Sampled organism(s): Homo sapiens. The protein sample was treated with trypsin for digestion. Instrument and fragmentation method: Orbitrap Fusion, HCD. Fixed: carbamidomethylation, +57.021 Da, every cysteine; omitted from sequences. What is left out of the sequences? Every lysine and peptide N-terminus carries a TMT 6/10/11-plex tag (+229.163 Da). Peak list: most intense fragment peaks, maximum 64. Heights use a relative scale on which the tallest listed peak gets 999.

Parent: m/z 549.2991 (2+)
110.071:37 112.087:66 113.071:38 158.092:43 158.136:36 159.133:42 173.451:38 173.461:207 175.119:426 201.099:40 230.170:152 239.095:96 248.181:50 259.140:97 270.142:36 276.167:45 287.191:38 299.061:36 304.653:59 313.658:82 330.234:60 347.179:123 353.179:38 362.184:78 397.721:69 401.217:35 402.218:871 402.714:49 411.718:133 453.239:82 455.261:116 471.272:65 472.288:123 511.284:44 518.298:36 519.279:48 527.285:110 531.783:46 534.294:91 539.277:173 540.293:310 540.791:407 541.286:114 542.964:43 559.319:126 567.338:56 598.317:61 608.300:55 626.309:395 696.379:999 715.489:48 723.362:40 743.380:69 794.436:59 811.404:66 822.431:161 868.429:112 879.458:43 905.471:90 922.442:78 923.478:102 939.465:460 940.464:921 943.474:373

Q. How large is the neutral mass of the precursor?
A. Mass (neutral) 1096.584 Da, computed as (m/z − 1.00728) × 2.

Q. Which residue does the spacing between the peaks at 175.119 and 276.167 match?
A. Delta = 101.048; match: threonine (T) (residue mass 101.048).

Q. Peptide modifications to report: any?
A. No modification to report.

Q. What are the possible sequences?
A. {"GDHSPVTR": "high, 99%"}

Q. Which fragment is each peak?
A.
ion	m/z
imm. H	110.07
imm. R-NH3	112.09
y(1)-NH3	158.09
y(1)	175.12
cleaved tag	230.17
y(2)-NH3	259.14
y(2)	276.17
b(1)	287.19
b(4)-H2O^2	304.65
b(4)^2	313.66
b(5)-H2O^2	353.18
b(5)^2	362.18
b(2)	402.22
b(6)-H2O^2	402.71
b(6)^2	411.72
b(7)-H2O^2	453.24
y(4)-NH3	455.26
y(4)	472.29
a(3)	511.28
b(3)	539.28
precursor-H2O^2	540.29
precursor-H2O^2 13C	540.79
y(5)	559.32
a(4)	598.32
b(4)-H2O	608.30
b(4)	626.31
y(6)	696.38
b(5)	723.36
a(6)	794.44
y(7)	811.40
b(6)	822.43
b(7)-H2O	905.47
b(7)	923.48

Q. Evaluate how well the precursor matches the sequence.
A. The calculated m/z comes out at 549.2987, for an error of +0.8 ppm.

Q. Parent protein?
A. Protein unc-45 homolog A (UNC45A, Q9H3U1), residues 915 to 922.